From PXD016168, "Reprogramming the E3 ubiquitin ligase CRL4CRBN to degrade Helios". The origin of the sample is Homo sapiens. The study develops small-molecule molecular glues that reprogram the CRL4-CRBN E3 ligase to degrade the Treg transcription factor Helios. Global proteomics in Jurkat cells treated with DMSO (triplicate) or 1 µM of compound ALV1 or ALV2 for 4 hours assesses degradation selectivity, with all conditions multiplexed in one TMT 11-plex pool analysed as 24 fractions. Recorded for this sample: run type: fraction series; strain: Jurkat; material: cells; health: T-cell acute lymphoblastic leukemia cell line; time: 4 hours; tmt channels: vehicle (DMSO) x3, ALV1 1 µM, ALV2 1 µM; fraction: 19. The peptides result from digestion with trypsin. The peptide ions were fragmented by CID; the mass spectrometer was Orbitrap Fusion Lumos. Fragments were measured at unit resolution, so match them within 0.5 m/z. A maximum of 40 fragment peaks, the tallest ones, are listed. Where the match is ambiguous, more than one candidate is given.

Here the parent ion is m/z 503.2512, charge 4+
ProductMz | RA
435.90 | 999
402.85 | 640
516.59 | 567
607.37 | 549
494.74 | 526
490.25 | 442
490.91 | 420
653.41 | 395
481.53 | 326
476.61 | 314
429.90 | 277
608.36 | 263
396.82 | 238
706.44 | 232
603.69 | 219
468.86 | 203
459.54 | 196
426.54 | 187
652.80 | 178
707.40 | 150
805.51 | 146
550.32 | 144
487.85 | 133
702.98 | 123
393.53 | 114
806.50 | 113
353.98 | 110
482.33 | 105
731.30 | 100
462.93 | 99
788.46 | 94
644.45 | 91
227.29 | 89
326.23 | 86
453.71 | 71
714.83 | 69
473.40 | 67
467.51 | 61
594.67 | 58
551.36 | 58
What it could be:
  [+229.1629]-DHTC[+57.0215]VHPEVVGNFNR [0.99]
PTMs: a TMT 6/10/11-plex tag on the N-terminus and carbamidomethylation on C4
Chemical formula: C83[13C]4H133N26[15N]O26S
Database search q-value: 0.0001
Protein's organism: Homo sapiens
Neutral mass: 2008.976 Da
Order not shown by the fragments: D1-T3, C4-H6, P7-E8, N12-R15
Interpreted peaks: 435.90 b_9 3+; 402.85 b_8 3+; 516.59 y_9 2+; 607.37 y_5; 490.25 b_6 2+; 476.61 y_12 3+; 608.36 y_5 M+1; 706.44 y_6; 603.69 b_8 2+; 468.86 b_10 3+; 652.80 b_9 2+; 805.51 y_7; 550.32 y_4; 487.85 b_11 3+; 353.98 y_6 2+; 731.30 b_11 2+; 714.83 y_12 2+; 551.36 y_4 M+1